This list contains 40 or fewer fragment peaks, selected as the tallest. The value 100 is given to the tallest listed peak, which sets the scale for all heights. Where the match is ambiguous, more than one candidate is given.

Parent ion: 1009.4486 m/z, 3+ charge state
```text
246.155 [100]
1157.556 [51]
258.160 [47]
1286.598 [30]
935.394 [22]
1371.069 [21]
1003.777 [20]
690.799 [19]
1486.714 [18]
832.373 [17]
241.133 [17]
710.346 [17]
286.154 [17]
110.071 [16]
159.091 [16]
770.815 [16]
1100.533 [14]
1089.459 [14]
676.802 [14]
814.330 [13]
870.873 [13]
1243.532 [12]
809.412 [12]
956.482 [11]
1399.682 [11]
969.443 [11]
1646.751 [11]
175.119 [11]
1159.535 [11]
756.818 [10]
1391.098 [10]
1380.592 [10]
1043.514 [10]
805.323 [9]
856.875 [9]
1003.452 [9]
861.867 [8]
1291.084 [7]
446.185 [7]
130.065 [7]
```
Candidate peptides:
- WVC(cam)TERPC(cam)PGHC(cam)SLEGGSFVTTFDAR [firm]
Modified residues: carbamidomethylation on C3, carbamidomethylation on C8 and carbamidomethylation on C12
Calculated mass: 3025.3269 Da
Error: -1.0 ppm
Intensity explained: 87%
Protein match: Mucin-6 (MUC6, Q6W4X9)
Position in protein: 386-411
Organism: Homo sapiens
Stretches of unproven order: W1-V2, T4-R6, P7-C8, P9-G10, T21-D24
Ion assignments: immonium H 110.071; immonium W 159.091; y1 175.119; y2 246.155; a2 258.160; b2 286.154; b3 446.185; b11^2+ 690.799; y6 710.346; b12^2+ 770.815; b13-H2O^2+ 805.323; y7 809.412; b13^2+ 814.330; b6 832.373; b14-H2O^2+ 861.867; b14^2+ 870.873; b15^2+ 935.394; y8 956.482; y18^2+ 969.443; precursor-H2O^3+ 1003.452; precursor-NH3^3+ 1003.777; y9 1043.514; b8 1089.459; y10 1100.533; y11 1157.556; b10 1243.532; y12 1286.598; y23^2+ 1291.084; b11 1380.592; b24^2+ 1391.098; y13 1399.682; y14 1486.714; y15 1646.751

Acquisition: Sample species: Homo sapiens. The sample: material: seminal plasma. Digestion: trypsin. Method used for fragmentation: HCD.